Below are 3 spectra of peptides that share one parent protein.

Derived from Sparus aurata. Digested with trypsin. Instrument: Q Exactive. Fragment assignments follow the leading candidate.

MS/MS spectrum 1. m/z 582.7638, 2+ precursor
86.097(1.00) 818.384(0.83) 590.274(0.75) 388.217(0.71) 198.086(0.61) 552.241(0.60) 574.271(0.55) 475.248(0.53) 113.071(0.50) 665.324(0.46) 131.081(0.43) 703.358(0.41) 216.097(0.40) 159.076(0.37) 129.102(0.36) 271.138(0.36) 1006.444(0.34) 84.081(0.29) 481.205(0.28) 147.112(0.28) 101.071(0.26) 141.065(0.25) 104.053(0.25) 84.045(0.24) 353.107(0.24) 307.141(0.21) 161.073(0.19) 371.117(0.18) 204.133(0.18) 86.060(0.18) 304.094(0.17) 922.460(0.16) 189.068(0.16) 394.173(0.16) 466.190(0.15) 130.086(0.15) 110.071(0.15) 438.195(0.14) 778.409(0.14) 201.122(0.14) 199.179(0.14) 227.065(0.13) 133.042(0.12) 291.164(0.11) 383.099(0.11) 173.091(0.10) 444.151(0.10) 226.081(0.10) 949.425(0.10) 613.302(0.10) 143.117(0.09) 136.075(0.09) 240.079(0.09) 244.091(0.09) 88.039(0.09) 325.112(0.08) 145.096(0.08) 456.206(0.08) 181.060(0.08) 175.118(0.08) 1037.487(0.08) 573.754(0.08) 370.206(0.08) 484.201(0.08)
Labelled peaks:
147.11  y1
204.13  y2
291.16  y3
388.22  y4
475.25  y5
590.27  y6
703.36  y7
818.38  y8
949.43  y9
1006.44  y10
159.08  b2
216.10  b3
129.10  y1-H2O
130.09  y1-NH3
370.21  y4-H2O
141.07  b2-H2O
198.09  b3-H2O
444.15  b5-H2O
131.08  a2
573.75  precursor-H2O++
161.07  int(GM-CO)
189.07  int(GM)
304.09  int(GMD)
84.08  immonium K-NH3
86.10  immonium L/I
88.04  immonium D
104.05  immonium M
Rank 1: GTGMDIDSPSGK (very strong, 99%)
Likely interfering peptide: QDGSLLASSC[+57.0215]K [z=2] - b2 244.09, y2 307.14, y3 394.17, y4 481.21, y5 552.24, y6 665.32, y7 778.41, y9 922.46, y10 1037.49

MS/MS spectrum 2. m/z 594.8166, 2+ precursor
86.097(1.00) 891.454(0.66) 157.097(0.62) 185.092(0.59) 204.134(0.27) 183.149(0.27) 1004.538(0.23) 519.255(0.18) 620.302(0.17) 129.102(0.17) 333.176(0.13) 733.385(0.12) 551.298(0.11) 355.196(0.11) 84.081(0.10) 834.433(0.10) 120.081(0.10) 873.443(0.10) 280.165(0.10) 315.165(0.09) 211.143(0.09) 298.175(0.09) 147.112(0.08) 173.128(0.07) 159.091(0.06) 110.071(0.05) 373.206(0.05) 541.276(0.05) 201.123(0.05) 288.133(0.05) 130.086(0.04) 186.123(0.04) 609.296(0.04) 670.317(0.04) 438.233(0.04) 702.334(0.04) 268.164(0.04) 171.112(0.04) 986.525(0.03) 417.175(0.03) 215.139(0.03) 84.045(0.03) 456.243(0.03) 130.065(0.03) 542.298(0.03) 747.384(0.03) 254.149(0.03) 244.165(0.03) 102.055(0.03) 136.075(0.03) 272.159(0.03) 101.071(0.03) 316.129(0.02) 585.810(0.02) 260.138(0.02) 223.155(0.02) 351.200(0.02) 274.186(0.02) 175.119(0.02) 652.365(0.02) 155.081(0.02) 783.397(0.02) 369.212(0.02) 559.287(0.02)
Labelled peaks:
147.11  y1
204.13  y2
333.18  y3
519.26  y4
620.30  y5
733.39  y6
834.43  y7
891.45  y8
1004.54  y9
551.30  y10++
185.09  b2
298.18  b3
355.20  b4
456.24  b5
129.10  y1-H2O
130.09  y1-NH3
186.12  y2-H2O
315.17  y3-H2O
873.44  y8-H2O
986.53  y9-H2O
542.30  y10-H2O++
280.17  b3-H2O
438.23  b5-H2O
652.37  b7-H2O
157.10  a2
585.81  precursor-H2O++
171.11  int(IG)
183.15  int(PI-CO)
211.14  int(PI)
215.14  int(TL)
254.15  int(IGT-H2O)
260.14  int(TW-CO)
268.16  int(PIG)
272.16  int(IGT)
288.13  int(TW)
316.13  int(WE)
369.21  int(PIGT)
373.21  int(GTLT)
417.18  int(TWE)
84.05  immonium E-H2O
84.08  immonium K-NH3
86.10  immonium L/I
102.06  immonium E
159.09  immonium W
Rank 1: SPIGTLTWEGK (very strong, 99%)

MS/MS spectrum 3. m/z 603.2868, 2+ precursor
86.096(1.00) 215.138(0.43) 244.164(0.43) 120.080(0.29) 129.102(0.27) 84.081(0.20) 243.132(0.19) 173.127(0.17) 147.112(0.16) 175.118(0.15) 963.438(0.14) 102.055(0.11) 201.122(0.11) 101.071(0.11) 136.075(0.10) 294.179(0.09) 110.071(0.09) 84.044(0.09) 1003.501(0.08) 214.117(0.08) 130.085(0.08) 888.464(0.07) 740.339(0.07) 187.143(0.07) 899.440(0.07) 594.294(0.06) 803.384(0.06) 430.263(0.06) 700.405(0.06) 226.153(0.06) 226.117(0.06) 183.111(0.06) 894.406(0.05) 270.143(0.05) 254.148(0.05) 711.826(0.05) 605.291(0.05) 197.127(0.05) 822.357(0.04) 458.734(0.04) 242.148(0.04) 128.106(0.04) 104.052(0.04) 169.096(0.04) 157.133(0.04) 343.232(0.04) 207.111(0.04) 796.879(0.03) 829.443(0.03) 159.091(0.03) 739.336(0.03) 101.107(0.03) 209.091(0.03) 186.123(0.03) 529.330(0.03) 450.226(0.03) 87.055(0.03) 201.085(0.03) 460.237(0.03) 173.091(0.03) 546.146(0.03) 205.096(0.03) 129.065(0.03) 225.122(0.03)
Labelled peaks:
147.11  y1
244.16  y2
343.23  y3
430.26  y4
529.33  y5
963.44  y9
243.13  b2
129.10  y1-H2O
130.09  y1-NH3
226.15  y2-H2O
899.44  y9-CH4SO
225.12  b2-H2O
215.14  a2
197.13  int(VP)
84.04  immonium E-H2O
84.08  immonium K-NH3
86.10  immonium L/I
101.11  immonium K
102.06  immonium E
104.05  immonium M
Rank 1: LEGDM[+15.9949]DVSVPK (very strong, 99%)

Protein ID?
AHNAK nucleoprotein (AHNAK, A0A671VWS5).